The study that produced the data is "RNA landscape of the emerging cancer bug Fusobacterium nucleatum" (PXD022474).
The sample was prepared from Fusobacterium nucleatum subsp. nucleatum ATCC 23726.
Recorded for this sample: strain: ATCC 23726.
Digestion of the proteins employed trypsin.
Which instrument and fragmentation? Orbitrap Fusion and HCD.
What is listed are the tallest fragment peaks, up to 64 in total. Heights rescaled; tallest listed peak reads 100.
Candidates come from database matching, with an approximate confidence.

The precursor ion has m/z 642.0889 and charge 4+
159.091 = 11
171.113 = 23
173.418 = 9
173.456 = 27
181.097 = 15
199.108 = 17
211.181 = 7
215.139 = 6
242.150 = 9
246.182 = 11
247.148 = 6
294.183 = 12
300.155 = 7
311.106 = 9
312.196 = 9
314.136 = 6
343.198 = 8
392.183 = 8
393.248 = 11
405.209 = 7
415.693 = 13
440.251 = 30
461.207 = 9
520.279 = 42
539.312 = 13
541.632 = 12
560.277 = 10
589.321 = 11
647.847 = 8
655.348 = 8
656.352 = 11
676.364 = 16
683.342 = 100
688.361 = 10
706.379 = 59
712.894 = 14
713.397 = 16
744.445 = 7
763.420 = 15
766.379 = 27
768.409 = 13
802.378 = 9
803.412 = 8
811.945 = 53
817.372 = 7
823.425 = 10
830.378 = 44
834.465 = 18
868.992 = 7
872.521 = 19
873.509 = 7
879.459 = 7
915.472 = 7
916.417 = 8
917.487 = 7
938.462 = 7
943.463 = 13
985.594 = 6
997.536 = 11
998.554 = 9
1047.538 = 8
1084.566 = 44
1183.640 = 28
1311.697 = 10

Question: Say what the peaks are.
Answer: int PT-CO = 171.113; int PT-H2O = 181.097; int PT = 199.108; int TL = 215.139; int LQ = 242.150; y2 = 246.182; int YM(+15.99) = 311.106; int PTD = 314.136; int TLQ = 343.198; int YEV = 392.183; y3 = 393.248; b6++ = 415.693; int PTLQ = 440.251; int PTDF = 461.207; b4 = 520.279; y14+++ = 541.632; int PTDFV = 560.277; a5 = 655.348; y11++ = 656.352; b5 = 683.342; y6 = 706.379; y12++ = 712.894; y12++ iso1 = 713.397; y13++ = 763.420; b6-CH4SO = 766.379; a6 = 802.378; y14++ = 811.945; b6 = 830.378; b7-CH4SO = 879.459; a7 = 915.472; b7 = 943.463; y8 = 997.536; y9 = 1084.566; y10 = 1183.640; y11 = 1311.697

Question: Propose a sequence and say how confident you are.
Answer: KYEVYM(+15.99)LPTLQVSYKPTDFVK
Confidence in the match: firm

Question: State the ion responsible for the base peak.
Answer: For m/z 683.342, the assignment is b5: the first 5 residues (KYEVY), charge 1+.